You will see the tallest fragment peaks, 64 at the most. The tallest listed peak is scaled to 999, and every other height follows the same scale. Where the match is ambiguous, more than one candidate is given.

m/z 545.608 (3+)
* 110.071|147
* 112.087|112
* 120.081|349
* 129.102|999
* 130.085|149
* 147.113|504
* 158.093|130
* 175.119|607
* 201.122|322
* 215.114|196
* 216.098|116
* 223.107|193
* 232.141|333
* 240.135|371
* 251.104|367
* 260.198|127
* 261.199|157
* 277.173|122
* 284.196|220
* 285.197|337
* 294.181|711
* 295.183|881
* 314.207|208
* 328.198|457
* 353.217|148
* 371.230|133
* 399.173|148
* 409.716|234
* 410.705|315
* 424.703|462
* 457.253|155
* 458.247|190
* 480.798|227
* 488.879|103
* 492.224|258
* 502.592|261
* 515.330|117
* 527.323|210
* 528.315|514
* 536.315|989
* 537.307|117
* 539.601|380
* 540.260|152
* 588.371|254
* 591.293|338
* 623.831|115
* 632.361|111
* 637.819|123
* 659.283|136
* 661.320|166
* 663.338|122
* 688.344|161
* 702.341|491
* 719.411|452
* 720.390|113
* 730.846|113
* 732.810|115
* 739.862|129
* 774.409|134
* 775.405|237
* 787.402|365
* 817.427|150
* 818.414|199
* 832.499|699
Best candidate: EYNRREPVVMEGR (confident)
PTMs: none
Molecular formula: C68H111N23O22S
Calculated mass: 1633.7995 Da
Bonds covered: 7 of 12
From protein: Cytidylate kinase (cmk, B2UPF4)
Assignments: R-NH3 immonium 112.087 | y1-NH3+ 158.093 | y1+ 175.119 | y2-NH3+ 215.114 | y2+ 232.141 | b6++ 424.703 | y4+ 492.224 | y12+++ 502.592 | p-H2O+++ 539.601 | y5+ 591.293 | b10++ 637.819 | y11-NH3++ 663.338 | b11++ 702.341 | b12++ 730.846

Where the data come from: The sample under study is from Akkermansia muciniphila ATCC BAA-835. Sample details: strain: MucT (ATCC BAA-835); material: cells; medium: basal medium; treatment: vehicle control; time: 12 h. Enzyme: trypsin. Which instrument and fragmentation? Orbitrap Exploris 480 and HCD.